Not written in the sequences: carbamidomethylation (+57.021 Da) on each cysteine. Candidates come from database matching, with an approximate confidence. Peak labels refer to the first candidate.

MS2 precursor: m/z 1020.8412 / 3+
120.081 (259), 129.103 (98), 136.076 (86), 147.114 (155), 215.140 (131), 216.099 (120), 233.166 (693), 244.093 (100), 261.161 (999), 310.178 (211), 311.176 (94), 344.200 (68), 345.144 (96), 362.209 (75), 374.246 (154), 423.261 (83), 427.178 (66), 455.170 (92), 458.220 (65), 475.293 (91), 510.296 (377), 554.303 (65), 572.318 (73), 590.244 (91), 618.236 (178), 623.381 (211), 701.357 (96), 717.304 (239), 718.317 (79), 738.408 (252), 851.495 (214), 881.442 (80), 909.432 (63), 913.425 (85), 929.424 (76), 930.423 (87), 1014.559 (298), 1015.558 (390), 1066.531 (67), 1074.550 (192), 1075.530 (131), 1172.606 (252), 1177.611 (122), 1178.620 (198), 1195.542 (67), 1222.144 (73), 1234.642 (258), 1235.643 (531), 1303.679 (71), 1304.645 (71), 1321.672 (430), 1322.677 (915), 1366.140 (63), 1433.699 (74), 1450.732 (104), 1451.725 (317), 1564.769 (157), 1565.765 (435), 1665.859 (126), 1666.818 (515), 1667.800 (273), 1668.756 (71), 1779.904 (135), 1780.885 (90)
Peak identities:
147.114,y1 +K
1074.550,y20++
1172.606,y22++ +PV
1222.144,y23++ +V
1303.679,y24++ +Y
455.170,b4
618.236,b5 +Y
717.304,b6 +V
913.425,b8 +PV
129.103,y1-H2O
427.178,a4
590.244,a5
136.076,imm. Y
Sequence: MADHYVPVPGGPNNNNYANVELILDIAK plus a sodium ion in place of a proton (+21.982 Da), site not determined, tentative
Neutral mass: 3059.502 Da

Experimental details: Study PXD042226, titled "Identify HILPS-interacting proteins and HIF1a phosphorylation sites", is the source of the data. The sample was taken from Homo sapiens. Recorded for this sample: material: RNA pull-down eluate; treatment: bait: biotinylated antisense HILPS RNA (control). Digestion of the proteins employed trypsin. Measured on Q Exactive (HCD).